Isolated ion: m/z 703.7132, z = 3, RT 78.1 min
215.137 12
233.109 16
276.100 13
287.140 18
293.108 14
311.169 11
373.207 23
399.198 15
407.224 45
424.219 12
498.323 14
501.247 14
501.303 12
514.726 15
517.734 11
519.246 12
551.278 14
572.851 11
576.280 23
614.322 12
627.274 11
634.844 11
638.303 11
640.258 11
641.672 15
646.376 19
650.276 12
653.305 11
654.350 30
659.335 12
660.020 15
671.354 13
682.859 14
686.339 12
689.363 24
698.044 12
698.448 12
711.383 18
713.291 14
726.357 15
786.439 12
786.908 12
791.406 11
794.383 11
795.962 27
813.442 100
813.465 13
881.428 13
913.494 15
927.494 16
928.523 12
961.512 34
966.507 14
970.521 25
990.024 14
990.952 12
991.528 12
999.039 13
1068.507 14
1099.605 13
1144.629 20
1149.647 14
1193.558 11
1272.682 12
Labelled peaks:
y3 373.21
y7++ 407.22
b6-H2O 501.25
y4 501.30
b6 519.25
b7 576.28
y11++ 654.35
b8-H2O 671.35
b8 689.36
precursor-NH3+++ 698.04
y14++ 795.96
y7 813.44
y18-NH3++ 961.51
y19-NH3++ 990.02
y10 1144.63
b12 1149.65
Hits:
1. IGSGGFGLIYLAFPTNKPEK - good
Elemental formula: C100H153N23O27
Calculated mass: 2108.1306 Da
Share of listed intensity explained: 39%
Protein's organism: Homo sapiens
Residues the ladder does not order: I1-F6, L11-A12, P14-N16, P18-K20

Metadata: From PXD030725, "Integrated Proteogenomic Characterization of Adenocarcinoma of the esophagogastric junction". Derived from Homo sapiens. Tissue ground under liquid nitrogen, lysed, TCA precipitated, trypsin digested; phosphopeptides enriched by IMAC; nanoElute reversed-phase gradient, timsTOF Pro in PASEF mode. The protease used was trypsin.